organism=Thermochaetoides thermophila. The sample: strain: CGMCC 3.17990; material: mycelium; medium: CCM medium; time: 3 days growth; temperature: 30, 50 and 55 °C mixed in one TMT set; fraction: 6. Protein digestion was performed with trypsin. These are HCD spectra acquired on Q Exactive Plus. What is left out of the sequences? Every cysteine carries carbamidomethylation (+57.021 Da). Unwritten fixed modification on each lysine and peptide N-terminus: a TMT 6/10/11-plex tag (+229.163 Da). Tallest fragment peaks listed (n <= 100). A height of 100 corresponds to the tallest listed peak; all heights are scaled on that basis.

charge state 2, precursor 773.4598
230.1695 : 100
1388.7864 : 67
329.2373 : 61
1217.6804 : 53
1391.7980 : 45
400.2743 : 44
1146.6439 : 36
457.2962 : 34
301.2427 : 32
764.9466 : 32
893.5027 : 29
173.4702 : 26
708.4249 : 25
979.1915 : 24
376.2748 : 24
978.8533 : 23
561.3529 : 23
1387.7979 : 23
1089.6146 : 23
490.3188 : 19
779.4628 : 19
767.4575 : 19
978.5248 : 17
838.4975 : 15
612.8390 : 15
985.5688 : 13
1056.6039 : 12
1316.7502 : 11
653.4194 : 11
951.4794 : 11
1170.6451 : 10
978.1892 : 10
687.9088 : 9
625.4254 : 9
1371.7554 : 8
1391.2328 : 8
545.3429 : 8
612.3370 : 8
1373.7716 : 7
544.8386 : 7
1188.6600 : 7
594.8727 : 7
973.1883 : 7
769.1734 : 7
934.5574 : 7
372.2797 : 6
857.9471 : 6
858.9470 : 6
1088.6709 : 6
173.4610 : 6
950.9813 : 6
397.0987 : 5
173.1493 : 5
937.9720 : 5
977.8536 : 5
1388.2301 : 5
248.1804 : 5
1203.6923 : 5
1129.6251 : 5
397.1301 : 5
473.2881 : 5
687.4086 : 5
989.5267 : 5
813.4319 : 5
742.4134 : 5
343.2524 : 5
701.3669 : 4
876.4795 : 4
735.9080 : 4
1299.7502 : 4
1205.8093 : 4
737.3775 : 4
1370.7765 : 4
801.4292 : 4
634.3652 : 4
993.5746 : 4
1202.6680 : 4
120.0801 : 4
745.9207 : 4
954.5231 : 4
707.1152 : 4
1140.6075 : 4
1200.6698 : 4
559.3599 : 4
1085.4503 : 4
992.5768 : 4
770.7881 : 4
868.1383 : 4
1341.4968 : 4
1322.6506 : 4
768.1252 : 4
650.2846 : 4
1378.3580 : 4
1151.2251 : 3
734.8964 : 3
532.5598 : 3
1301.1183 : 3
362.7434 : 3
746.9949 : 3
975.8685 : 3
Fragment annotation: 376.2748 y1 +K | 490.3188 y2 +N | 561.3529 y3 +A | 708.4249 y4 +F | 779.4628 y5 +A | 893.5027 y6 +N | 992.5768 y7 +V | 1089.6146 y8 +P | 1146.6439 y9 +G | 1217.6804 y10 +A | 329.2373 b1 +V | 400.2743 b2 +A | 457.2962 b3 +G | 653.4194 b5 +PV | 767.4575 b6 +N | 838.4975 b7 +A | 985.5688 b8 +F | 1056.6039 b9 +A | 1170.6451 b10 +N | 473.2881 y2-17 | 876.4795 y6-17 | 1129.6251 y9-17 | 1200.6698 y10-17 | 301.2427 a1 | 372.2797 a2 | 625.4254 a5 | 764.9466 precursor-17^2 | 120.0801 imm. F | 230.1695 tag ion | 993.5746 y7+i
Leading candidate: VAGPVNAFANK
Match confidence: very strong
Other candidates: -
Chemical formula: C65[13C]8H118N16[15N]2O18 | Calculated mass: 1544.9081 Da | Bond coverage: 10 of 10 | Precursor neutral mass: 1544.905 Da | Stretches of unproven order: none